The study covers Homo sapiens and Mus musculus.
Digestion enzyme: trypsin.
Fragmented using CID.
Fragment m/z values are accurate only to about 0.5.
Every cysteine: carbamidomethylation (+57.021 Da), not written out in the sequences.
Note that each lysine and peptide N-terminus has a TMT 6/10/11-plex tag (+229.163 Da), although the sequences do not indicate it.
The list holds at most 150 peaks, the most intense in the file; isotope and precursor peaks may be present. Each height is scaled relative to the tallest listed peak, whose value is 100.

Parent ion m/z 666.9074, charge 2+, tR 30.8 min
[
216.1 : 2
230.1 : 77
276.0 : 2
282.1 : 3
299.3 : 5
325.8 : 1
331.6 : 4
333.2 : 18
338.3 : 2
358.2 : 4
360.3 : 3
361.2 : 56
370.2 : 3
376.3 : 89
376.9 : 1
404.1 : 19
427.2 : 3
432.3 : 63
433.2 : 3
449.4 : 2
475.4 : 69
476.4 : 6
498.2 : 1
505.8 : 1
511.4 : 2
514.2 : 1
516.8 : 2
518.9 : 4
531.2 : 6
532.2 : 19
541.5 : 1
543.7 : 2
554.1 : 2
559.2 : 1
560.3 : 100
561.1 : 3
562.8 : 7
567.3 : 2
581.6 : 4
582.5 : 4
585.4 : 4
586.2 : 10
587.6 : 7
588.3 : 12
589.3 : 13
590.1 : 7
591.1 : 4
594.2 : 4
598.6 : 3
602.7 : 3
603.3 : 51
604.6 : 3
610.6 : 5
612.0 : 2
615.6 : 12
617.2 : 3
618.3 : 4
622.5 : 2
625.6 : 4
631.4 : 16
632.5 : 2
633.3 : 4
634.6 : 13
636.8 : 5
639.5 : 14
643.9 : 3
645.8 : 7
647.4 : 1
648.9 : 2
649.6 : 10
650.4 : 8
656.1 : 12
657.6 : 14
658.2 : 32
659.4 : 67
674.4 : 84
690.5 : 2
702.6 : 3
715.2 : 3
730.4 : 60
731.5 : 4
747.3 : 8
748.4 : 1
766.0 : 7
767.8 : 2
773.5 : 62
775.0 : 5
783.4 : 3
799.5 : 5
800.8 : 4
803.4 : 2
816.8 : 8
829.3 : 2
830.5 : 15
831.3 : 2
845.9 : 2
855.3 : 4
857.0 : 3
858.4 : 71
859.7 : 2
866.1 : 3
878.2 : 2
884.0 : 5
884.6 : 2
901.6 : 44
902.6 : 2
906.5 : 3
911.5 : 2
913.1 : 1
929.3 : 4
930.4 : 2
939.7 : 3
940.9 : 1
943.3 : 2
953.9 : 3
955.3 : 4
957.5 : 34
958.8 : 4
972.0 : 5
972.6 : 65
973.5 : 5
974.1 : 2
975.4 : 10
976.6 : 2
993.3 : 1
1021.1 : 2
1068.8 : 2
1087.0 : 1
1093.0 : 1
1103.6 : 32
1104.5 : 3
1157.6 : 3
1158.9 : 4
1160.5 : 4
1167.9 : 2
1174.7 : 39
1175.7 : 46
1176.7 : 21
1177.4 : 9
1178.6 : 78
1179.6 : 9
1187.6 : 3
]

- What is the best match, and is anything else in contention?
  MAQVAQVK (very strong, 99%)

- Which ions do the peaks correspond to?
  b3 at 560.3 | y1 at 376.3 | y4 at 674.4 | b6 at 858.4 | y2 at 475.4 | b4 at 659.4 | y7 at 972.6 | b2 at 432.3 | y5 at 773.5 | b5 at 730.4 | b1 at 361.2 | y3 at 603.3 | y6 at 901.6 | b7 at 957.5 | precursor-18^2+ at 658.2 | a3 at 532.2 | a2 at 404.1 | a1 at 333.2 | a4 at 631.4 | y2 isotope at 476.4 | y7 isotope at 973.5 | b5 isotope at 731.5 | y3-18 at 585.4 | b2 isotope at 433.2 | y6 isotope at 902.6

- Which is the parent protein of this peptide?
  Transmembrane 7 superfamily member 3 (Tm7sf3, Q9CRG1, Mus musculus), residues 213 to 220.